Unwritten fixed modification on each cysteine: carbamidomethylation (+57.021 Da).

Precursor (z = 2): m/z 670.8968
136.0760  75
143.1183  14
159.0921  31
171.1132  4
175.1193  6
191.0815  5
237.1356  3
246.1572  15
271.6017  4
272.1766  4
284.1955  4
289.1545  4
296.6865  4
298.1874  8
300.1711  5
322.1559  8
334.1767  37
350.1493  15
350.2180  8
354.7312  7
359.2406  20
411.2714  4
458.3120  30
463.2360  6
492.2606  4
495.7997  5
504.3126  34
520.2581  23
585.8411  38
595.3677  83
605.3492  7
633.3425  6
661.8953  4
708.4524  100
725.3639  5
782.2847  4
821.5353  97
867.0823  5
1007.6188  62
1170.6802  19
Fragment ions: 175.1193 is y1, 246.1572 is y2, 359.2406 is y3, 458.3120 is y4, 595.3677 is y5, 298.1874 is y5²⁺, 708.4524 is y6, 354.7312 is y6²⁺, 821.5353 is y7, 411.2714 is y7²⁺, 1007.6188 is y8, 504.3126 is y8²⁺, 1170.6802 is y9, 585.8411 is y9²⁺, 171.1132 is b2, 334.1767 is b3, 520.2581 is b4, 633.3425 is b5, 495.7997 is y8-NH3²⁺, 143.1183 is a2, 492.2606 is a4, 605.3492 is a5, 661.8953 is precursor-H2O²⁺, 237.1356 is internal HV, 272.1766 is internal WL-CO, 284.1955 is internal VIA, 300.1711 is internal WL, 322.1559 is internal YW-CO, 350.1493 is internal YW, 350.2180 is internal LHV, 463.2360 is internal LYW, 136.0760 is Imm-Y, 159.0921 is Imm-W
Possible identities:
  GLYWLLHVIAR - high
Modified residues: none | Elemental formula: C66H101N17O13 | Matched intensity: 96% | Bonds covered: 9 of 10 | Taxon: Homo sapiens | Measured neutral mass: 1339.779 Da

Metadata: The sample under study is from Homo sapiens. Digest: trypsin. The fragmentation method was HCD.